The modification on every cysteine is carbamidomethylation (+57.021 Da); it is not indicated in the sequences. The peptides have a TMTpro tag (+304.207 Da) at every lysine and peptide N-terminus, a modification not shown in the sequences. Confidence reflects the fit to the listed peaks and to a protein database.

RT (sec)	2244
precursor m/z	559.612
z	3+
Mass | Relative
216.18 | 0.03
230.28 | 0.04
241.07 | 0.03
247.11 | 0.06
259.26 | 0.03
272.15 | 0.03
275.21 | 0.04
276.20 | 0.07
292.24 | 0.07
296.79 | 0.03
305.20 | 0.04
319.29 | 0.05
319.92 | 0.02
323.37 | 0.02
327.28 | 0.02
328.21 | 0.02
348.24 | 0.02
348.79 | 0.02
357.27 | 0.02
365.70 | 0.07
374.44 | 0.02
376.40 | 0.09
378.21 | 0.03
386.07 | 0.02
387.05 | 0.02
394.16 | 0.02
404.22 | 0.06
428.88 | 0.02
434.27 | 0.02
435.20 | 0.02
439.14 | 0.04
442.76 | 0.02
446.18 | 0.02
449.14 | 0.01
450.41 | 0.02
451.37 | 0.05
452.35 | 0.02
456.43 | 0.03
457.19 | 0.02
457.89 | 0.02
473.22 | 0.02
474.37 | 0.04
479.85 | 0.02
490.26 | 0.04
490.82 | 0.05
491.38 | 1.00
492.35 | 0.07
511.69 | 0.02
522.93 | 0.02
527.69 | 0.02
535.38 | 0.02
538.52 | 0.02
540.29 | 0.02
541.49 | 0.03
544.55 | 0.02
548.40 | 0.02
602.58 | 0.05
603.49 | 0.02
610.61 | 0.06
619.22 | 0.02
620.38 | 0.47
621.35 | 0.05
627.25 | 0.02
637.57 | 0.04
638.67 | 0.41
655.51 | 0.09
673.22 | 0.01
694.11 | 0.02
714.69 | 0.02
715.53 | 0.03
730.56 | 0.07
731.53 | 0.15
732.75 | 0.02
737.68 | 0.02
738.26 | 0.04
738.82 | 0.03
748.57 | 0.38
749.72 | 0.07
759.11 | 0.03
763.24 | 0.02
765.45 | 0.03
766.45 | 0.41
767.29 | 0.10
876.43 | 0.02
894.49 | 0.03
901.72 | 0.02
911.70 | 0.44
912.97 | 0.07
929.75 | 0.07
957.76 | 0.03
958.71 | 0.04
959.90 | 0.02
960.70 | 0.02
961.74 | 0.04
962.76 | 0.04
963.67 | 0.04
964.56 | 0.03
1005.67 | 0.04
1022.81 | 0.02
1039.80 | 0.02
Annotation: 276.20 = y2 +TR, 404.22 = y3 +Q, 620.38 = y5 +ES, 748.57 = y6 +Q, 911.70 = y7 +Y, 376.40 = b1 +A, 638.67 = b3 +DF, 766.45 = b4 +Q, 731.53 = y6-NH3, 491.38 = y4 or b2, 621.35 = y5 isotope, 749.72 = y6 isotope, 767.29 = b4 isotope
Call: ADFQYQESQTR [confident, 99%]
Mods: only the fixed ones; Share of listed intensity explained: 59%; From protein: Protein FAM76A (Fam76a, Q922G2); Location: 251-261; Neutral mass: 1675.814 Da

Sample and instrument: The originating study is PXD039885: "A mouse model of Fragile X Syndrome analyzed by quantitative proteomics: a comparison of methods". Species sampled: Mus musculus. The sample: material: cerebellum; tmt mix: wild type and Fmr1 knockout. Proteins were proteolysed with trypsin. Instrument = Orbitrap Eclipse; fragmentation = HCD. Fragment tolerance: 0.5 m/z.